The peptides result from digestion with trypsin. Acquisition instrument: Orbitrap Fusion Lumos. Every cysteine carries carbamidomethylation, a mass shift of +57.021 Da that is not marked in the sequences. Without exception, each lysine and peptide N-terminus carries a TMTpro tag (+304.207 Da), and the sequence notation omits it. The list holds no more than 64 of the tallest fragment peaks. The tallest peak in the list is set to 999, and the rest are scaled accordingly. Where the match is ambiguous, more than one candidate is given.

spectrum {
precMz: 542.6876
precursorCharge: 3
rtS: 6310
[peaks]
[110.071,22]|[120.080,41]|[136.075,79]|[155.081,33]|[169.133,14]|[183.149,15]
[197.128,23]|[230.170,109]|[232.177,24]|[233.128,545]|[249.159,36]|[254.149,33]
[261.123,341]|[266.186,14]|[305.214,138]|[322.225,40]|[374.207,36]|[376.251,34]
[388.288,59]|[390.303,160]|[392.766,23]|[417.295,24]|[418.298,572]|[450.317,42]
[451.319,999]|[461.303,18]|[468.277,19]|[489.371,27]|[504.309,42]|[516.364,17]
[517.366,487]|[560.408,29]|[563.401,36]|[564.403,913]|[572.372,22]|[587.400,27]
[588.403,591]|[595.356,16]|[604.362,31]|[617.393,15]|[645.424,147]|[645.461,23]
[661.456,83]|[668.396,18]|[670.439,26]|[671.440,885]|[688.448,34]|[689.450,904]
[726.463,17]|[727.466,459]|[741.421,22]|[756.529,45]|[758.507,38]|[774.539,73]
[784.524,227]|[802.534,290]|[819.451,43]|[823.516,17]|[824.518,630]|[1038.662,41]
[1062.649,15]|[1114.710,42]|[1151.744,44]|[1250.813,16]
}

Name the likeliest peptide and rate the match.
  IVATLPYIK (confidence 0.99)

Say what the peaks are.
136.075: imm Y
233.128: internal PY-CO
261.123: internal PY
305.214: intact tag
374.207: internal LPY
390.303: a1
418.298: b1
451.319: y1
489.371: a2
517.366: b2
560.408: a3
564.403: y2
588.403: b3
661.456: a4
671.440: b4-H2O
689.450: b4
727.466: y3
774.539: a5
784.524: b5-H2O
802.534: b5
824.518: y4
1062.649: b7